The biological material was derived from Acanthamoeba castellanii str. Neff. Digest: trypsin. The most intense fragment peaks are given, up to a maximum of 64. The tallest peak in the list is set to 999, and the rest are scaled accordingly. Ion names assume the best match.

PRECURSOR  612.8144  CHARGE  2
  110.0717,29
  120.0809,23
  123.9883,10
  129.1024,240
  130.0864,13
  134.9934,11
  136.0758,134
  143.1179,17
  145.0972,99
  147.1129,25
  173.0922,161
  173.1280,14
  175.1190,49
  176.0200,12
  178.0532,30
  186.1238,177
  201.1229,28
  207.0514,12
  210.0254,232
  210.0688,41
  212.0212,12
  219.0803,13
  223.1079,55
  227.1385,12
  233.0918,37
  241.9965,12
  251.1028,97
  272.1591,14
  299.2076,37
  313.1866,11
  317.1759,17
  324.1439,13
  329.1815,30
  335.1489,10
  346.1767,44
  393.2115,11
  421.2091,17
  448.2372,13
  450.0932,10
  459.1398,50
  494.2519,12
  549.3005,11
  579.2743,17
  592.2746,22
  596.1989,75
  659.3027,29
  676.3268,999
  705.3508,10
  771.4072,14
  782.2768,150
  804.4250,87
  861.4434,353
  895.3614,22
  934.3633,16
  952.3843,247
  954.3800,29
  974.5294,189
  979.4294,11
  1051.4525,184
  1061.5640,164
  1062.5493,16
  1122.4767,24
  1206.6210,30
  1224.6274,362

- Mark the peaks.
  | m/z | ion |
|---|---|
| 676.3268 | y(5) |
| 1224.6274 | parent |
| 861.4434 | y(7) |
| 974.5294 | y(8) |
| 186.1238 | internal GK |
| 1061.5640 | y(9) |
| 136.0758 | immonium Y |
| 251.1028 | b(2) |
| 804.4250 | y(6) |
| 223.1079 | a(2) |
| 175.1190 | y(1) |
| 346.1767 | b(3)-18 |
| 299.2076 | internal LGK |
| 233.0918 | b(2)-18 |
| 659.3027 | y(5)-17 |
| 201.1229 | internal SL |
| 579.2743 | y(4) |
| 421.2091 | b(4) |
| 173.1280 | internal SL-28 |
| 448.2372 | y(3) |
| 549.3005 | b(5) |
| 393.2115 | a(4) |
| 335.1489 | y(2) |

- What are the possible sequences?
  1. YSLGKPMLC[Carbamidomethyl]R (0.99)